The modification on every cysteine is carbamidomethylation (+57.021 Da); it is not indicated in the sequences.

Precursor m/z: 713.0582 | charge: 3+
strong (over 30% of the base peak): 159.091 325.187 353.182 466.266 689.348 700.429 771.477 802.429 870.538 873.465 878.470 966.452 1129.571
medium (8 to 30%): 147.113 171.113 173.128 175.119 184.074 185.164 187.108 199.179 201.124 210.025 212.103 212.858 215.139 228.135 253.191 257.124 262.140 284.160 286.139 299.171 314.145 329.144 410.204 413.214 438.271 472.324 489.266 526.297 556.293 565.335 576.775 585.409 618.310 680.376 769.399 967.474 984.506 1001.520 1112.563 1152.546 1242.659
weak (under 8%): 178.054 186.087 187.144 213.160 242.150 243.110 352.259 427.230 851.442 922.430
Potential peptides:
1. QAGLLVQNAIQQAIAEQVDK - secure, 99%
Modified residues: none | Molecular formula: C92H157N27O31 | Monoisotopic mass: 2136.1539 Da | Mass error: -0.5 ppm | Matched intensity: 49% | Protein: PALM2-AKAP2 fusion protein (PALM2AKAP2, Q9Y2D5) | Location: 800-819 | Protein's organism: Homo sapiens | Order taken from the database: Q1-G3, L4-A9, Q17-V18
Peak identities: y1 at 147.113, y2 at 262.140, y4 at 489.266, y5 at 618.310, y6 at 689.348, y7 at 802.429, y8 at 873.465, y9 at 1001.520, y10 at 1129.571, y11 at 1242.659, b3 at 257.124, y9-NH3 at 984.506, y10-NH3 at 1112.563, y10-H2O++ at 556.293, y14-H2O++ at 769.399, b4-NH3 at 353.182, b5-NH3 at 466.266, b6-NH3 at 565.335, b9-NH3 at 878.470, internal GL at 171.113, internal LV-CO at 185.164, internal NA at 186.087, internal LV at 213.160, internal VQ at 228.135, internal IQ at 242.150, internal QN at 243.110, internal NAI at 299.171, internal QNA at 314.145, internal AEQ at 329.144, internal VQNA at 413.214, internal QNAI at 427.230

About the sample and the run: The sample derives from Homo sapiens. The sample: material: lung tissue; clinical group: adjacent non-malignant lung tissue; method: nanoLC-MS/MS, Q Exactive Plus, data-dependent, label-free. Peptides were fragmented with HCD.